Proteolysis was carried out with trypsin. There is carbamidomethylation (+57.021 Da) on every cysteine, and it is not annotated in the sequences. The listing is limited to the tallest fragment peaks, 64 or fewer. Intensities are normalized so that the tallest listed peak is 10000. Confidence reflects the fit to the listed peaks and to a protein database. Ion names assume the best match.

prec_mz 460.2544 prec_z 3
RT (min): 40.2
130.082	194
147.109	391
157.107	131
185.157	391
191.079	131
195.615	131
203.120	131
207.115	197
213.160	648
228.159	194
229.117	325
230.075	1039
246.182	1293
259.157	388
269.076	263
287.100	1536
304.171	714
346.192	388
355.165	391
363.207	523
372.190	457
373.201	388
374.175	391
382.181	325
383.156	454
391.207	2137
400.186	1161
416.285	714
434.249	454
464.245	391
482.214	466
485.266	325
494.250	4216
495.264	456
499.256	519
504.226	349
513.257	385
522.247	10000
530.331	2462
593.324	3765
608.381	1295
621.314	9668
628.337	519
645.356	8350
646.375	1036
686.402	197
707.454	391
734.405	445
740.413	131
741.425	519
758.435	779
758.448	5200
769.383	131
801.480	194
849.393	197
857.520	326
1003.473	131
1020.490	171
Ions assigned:
522.247	b4
621.314	b5
645.356	y6
494.250	a4
593.324	a5
530.331	y5
391.207	b3
287.100	int DNG
246.182	y2
400.186	int IDNG
230.075	int DN
758.435	y7
304.171	b2
416.285	y4
213.160	int VI
363.207	a3
628.337	y6-17
741.425	y7-17
734.405	b6
147.109	y1
374.175	b3-17
373.201	b3-18
504.226	b4-18
857.520	y8
229.117	int ID
130.082	y1-17
1020.490	b9
740.413	y7-18
1003.473	b9-17
Candidate: RFSMVIDNGIVK 0.99
Mods: none
Formula: C61H103N17O17S
Monoisotopic mass: 1377.7439 Da
Explained intensity: 77%
Backbone bonds with an ion: 10 of 11
Order not fixed by the main ion series: R1-F2